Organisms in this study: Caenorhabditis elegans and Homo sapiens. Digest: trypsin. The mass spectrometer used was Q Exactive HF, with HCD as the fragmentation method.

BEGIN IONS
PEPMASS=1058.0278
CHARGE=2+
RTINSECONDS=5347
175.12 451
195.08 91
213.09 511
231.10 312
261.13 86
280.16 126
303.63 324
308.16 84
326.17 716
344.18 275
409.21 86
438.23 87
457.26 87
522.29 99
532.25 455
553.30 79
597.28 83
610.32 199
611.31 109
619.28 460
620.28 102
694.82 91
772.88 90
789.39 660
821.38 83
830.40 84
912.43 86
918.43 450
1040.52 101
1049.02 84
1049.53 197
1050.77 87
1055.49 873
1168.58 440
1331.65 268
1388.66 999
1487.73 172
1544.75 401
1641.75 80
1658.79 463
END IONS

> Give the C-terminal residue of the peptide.
Arginine [R].

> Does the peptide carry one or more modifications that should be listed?
No, none.

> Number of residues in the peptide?
It has 19 residues.

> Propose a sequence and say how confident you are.
ETLLNGVGYLHEGLSPMER [99%]

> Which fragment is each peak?
175.12 [y1] | 532.25 [y4] | 619.28 [y5] | 789.39 [y7] | 918.43 [y8] | 1055.49 [y9] | 1168.58 [y10] | 1331.65 [y11] | 1388.66 [y12] | 694.82 [y12²⁺] | 1487.73 [y13] | 1544.75 [y14] | 772.88 [y14²⁺] | 1658.79 [y15] | 231.10 [b2] | 344.18 [b3] | 457.26 [b4] | 1641.75 [y15-NH3] | 821.38 [y15-NH3²⁺] | 213.09 [b2-H2O] | 326.17 [b3-H2O] | 553.30 [b5-H2O] | 610.32 [b6-H2O] | 611.31 [b6-NH3] | 1049.02 [p-H2O²⁺] | 1049.53 [p-NH3²⁺]

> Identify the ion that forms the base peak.
Peak m/z 1388.66 -> y12: the last 12 residues (GYLHEGLSPMER), charge 1+.

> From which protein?
U5 small nuclear ribonucleoprotein 200 kDa helicase (SNRNP200, O75643, Homo sapiens), residues 1611 to 1629.

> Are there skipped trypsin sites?
None were missed.

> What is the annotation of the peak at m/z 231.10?
m/z 231.10 = b2; the first 2 residues (ET), charge 1+.